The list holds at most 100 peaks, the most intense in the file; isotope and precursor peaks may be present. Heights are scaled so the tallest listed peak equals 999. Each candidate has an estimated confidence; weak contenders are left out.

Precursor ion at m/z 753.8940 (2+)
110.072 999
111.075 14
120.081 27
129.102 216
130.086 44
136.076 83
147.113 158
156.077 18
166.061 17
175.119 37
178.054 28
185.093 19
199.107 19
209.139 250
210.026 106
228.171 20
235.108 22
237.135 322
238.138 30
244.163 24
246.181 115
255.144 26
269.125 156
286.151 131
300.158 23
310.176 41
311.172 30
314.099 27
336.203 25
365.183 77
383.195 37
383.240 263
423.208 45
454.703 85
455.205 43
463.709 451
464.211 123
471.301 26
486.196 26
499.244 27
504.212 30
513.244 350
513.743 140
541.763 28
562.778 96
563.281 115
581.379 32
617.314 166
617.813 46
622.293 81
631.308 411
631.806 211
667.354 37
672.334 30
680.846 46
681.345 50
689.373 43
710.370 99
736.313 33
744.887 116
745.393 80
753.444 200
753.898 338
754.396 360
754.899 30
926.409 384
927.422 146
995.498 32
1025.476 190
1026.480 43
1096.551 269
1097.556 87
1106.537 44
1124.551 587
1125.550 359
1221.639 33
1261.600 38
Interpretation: ERHPGSFDVVHVK
Probability correct: 99%
Chemical formula: C67H103N21O19
Calculated monoisotopic mass: 1505.7739 Da
Cleavages seen: 8 of 12
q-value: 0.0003
Measured neutral mass: 1505.773 Da
Stretches of unproven order: P4-D8
Identified fragments: 110.072 H immonium, 111.075 H immonium 13C, 120.081 F immonium, 129.102 y1-H2O, 130.086 y1-NH3, 147.113 y1, 209.139 internal VH-CO, 228.171 y2-H2O, 235.108 internal SF, 237.135 internal VH, 238.138 internal VH 13C, 246.181 y2, 269.125 b2-NH3, 286.151 b2, 336.203 internal VVH, 383.240 y3, 423.208 b3, 454.703 b8-H2O²⁺, 455.205 b8-H2O²⁺ 13C, 463.709 b8²⁺, 464.211 b8²⁺ 13C, 504.212 internal PGSFD, 513.244 b9²⁺, 513.743 b9²⁺ 13C, 562.778 b10²⁺, 563.281 b10²⁺ 13C, 581.379 y5, 631.308 b11²⁺, 631.806 b11²⁺ 13C, 672.334 b12-NH3²⁺, 680.846 b12²⁺, 681.345 b12²⁺ 13C, 689.373 y12²⁺, 744.887 prec-H2O²⁺, 745.393 prec-H2O²⁺ 13C, 753.898 prec²⁺, 754.396 prec²⁺ 13C, 754.899 prec²⁺ 13C2, 926.409 b8, 1025.476 b9, 1026.480 b9 13C, 1096.551 a10, 1097.556 a10 13C, 1106.537 b10-H2O, 1124.551 b10, 1125.550 b10 13C, 1221.639 y11, 1261.600 b11

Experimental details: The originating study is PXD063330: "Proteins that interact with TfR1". Sample origin: Homo sapiens. Anti-Flag immunoprecipitation from Flag-TfR1 stably transfected cells; proteins separated on silver-stained gel, excised, destained, reduced (DTT), alkylated (iodoacetamide), trypsin digested overnight; nanoLC-MS/MS on Q Exactive. Experimental condition: material: cell lysate immunoprecipitate; genotype: stable Flag-TfR1 expression; treatment: anti-Flag pull-down (bait Flag-TfR1); extract: anti-Flag immunoprecipitation, gel-excised tryptic digest. The protease here was trypsin. Instrument = Q Exactive; fragmentation = HCD.